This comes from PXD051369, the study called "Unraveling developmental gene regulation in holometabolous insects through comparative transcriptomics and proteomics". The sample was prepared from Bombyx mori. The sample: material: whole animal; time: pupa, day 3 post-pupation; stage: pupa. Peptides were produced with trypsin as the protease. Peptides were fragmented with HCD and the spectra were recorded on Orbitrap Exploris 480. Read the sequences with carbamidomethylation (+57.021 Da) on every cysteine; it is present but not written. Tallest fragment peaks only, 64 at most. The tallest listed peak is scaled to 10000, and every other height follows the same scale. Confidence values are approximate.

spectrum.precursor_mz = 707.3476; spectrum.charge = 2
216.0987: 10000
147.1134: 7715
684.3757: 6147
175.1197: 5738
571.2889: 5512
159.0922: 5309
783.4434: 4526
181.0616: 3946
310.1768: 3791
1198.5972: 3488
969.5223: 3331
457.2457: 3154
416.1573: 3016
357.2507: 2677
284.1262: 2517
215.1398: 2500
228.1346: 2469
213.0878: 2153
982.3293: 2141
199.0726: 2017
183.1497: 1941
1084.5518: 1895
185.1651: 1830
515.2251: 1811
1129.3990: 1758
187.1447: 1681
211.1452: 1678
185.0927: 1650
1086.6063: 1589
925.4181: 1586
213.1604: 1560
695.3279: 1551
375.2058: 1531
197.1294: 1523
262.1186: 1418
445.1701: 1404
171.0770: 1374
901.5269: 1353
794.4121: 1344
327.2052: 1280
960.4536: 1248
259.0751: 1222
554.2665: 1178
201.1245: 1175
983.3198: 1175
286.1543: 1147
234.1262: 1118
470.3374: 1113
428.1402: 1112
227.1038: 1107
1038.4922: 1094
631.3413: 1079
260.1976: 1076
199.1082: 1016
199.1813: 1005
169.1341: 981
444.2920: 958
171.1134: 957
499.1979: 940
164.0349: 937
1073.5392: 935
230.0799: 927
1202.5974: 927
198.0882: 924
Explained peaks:
- y1+, 147.11
- y2+, 310.18
- y3+, 457.25
- y4+, 571.29
- y5+, 684.38
- y6+, 783.44
- y7+, 969.52
- y8+, 1084.55
- y9+, 1198.60
- b2+, 216.10
- b4+, 445.17
- y4-NH3+, 554.27
- b2-H2O+, 198.09
- b2-NH3+, 199.07
- b4-NH3+, 428.14
- internal VI-CO, 185.17
- internal VI, 213.16
- internal IN, 228.13
- internal ND, 230.08
- internal NF-CO, 234.13
- internal NF, 262.12
- internal WV, 286.15
- internal VIN, 327.21
- internal INF, 375.21
- internal NDW, 416.16
- internal NDWV, 515.23
- imm(W), 159.09
Peptide: SQNDWVINFYK, confident
Elemental formula: C66H92N16O19 | Monoisotopic mass: 1412.6725 Da | Error: +5.8 ppm | Protein match: E3 UFM1-protein ligase 1 homolog (A0A8R2R2U3) | Protein positions: 249-259 | Species: Bombyx mori | Measured neutral mass: 1412.681 Da | Order not shown by the fragments: S1-Q2